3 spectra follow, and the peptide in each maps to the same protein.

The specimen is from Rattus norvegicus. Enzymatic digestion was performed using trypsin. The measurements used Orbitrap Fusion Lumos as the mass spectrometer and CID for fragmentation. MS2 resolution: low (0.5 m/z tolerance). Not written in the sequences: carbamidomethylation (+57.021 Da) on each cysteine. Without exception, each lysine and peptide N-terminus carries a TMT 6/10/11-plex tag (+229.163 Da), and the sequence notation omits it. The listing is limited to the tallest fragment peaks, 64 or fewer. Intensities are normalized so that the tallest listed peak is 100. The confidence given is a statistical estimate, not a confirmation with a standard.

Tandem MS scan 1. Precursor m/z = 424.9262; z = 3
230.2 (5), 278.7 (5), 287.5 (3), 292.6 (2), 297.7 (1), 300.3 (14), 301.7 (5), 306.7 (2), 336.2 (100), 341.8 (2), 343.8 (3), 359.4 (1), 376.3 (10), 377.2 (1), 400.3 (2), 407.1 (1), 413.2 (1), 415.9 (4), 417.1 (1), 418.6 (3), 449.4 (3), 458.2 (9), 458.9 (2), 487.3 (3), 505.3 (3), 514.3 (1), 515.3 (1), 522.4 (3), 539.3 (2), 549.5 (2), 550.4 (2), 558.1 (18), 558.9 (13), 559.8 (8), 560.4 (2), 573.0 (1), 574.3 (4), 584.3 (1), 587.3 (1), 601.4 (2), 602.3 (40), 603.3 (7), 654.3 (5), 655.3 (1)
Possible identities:
1. GLRDPEK	99%
Identified fragments: 376.3 -> y1, 505.3 -> y2, 602.3 -> y3, 400.3 -> b2, 336.2 -> b4^2, 449.4 -> b6^2, 487.3 -> y2-H2O, 377.2 -> y1 iso1, 603.3 -> y3 iso1

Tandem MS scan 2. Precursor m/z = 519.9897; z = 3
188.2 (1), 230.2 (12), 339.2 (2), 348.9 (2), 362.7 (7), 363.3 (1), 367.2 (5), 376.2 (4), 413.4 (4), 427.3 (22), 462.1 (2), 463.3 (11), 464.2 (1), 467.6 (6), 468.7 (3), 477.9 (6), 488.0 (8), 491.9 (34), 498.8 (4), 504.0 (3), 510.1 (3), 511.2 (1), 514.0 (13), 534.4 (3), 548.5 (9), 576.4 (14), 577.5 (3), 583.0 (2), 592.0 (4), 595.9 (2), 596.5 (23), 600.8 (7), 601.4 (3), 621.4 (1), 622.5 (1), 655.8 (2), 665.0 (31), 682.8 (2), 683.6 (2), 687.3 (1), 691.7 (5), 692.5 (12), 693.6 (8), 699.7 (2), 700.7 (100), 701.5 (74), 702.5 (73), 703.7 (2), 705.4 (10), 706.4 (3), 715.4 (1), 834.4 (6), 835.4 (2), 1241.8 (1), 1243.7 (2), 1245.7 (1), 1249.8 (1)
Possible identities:
1. HKEELSK	99%
Identified fragments: 376.2 -> y1, 463.3 -> y2, 576.4 -> y3, 705.4 -> y4, 834.4 -> y5, 596.5 -> y6^2, 367.2 -> b1, 362.7 -> b2^2, 427.3 -> b3^2, 491.9 -> b4^2, 548.5 -> b5^2, 592.0 -> b6^2, 514.0 -> precursor-H2O^3, 464.2 -> y2 iso1, 577.5 -> y3 iso1, 835.4 -> y5 iso1

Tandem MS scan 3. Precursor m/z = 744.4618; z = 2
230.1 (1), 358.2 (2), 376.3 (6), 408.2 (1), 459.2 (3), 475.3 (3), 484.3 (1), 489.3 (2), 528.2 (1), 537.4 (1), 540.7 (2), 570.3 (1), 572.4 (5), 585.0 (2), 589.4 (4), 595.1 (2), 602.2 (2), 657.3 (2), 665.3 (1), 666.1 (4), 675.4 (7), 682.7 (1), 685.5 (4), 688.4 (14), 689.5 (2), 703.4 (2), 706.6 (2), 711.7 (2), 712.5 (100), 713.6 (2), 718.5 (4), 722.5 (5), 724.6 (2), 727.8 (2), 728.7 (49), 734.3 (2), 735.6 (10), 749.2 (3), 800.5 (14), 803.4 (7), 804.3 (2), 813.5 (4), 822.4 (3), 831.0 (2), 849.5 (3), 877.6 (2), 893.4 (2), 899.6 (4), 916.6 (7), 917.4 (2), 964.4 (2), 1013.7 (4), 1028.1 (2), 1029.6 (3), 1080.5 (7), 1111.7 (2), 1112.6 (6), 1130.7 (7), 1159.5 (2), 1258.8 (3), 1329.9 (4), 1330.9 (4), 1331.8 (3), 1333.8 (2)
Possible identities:
1. QTILDVNVK	99%
Identified fragments: 376.3 -> y1, 475.3 -> y2, 589.4 -> y3, 688.4 -> y4, 803.4 -> y5, 916.6 -> y6, 1029.6 -> y7, 1130.7 -> y8, 358.2 -> b1, 459.2 -> b2, 685.5 -> b4, 800.5 -> b5, 1013.7 -> b7, 1112.6 -> b8, 735.6 -> precursor-H2O^2, 689.5 -> y4 iso1, 804.3 -> y5 iso1, 917.4 -> y6 iso1

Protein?
NADPH-dependent 3-keto-steroid reductase Hsd3b5 (Hsd3b5, P27364).

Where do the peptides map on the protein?
HKEELSK (43-49), QTILDVNVK (95-103), GLRDPEK (239-245).

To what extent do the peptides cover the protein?
6% (23 of 373 residues).